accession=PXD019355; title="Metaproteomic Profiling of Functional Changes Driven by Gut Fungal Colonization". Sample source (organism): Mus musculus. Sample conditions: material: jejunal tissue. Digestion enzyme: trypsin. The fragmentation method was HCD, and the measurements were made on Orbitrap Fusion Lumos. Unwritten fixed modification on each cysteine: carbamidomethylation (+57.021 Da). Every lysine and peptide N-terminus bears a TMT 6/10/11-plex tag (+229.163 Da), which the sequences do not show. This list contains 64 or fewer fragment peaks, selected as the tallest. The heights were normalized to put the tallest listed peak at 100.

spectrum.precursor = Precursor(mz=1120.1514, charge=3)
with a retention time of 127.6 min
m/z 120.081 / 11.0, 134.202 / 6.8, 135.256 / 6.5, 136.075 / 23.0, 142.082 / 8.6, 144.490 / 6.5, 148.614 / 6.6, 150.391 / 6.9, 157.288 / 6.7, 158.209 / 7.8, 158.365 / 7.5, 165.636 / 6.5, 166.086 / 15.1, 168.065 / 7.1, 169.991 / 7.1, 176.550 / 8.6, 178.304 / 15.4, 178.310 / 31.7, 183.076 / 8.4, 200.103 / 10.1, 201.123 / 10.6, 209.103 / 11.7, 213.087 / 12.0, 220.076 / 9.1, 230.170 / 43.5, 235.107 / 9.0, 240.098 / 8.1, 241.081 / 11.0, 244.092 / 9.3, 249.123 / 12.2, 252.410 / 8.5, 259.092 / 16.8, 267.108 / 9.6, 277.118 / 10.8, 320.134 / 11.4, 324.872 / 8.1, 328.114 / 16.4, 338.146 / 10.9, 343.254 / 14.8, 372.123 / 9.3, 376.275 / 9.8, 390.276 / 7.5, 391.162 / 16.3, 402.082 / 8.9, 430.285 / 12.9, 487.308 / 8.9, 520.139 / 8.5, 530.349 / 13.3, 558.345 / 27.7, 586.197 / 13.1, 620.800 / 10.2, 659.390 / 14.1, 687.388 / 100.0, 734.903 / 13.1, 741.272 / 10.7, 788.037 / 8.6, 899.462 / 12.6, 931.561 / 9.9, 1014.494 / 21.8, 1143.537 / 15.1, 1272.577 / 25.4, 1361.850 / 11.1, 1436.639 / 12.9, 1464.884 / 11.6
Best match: LSGAEPDDEEYQEFEEMLEHAEAAQDF
Assignment confidence: 90%
Next best: n/a
PTMs: only the fixed ones
Chemical formula: C142[13C]4H209N32[15N]O56S
Bond coverage: 10 of 26
Species: Mus musculus
Observed mass: 3357.432 Da
Order not shown by the fragments: P6-D7, Y11-D26
Peak identities: 120.08: immonium F, 136.08: immonium Y, 166.09: y1, 230.17: whole tag, 320.13: EHA-H2O internal, 328.11: PDD internal, 338.15: EHA internal, 343.25: b1, 391.16: y3-H2O, 430.29: b2, 487.31: b3, 530.35: a4, 558.35: b4, 586.20: PDDEE internal, 659.39: a5, 687.39: b5, 899.46: b7, 1014.49: b8, 1143.54: b9, 1272.58: b10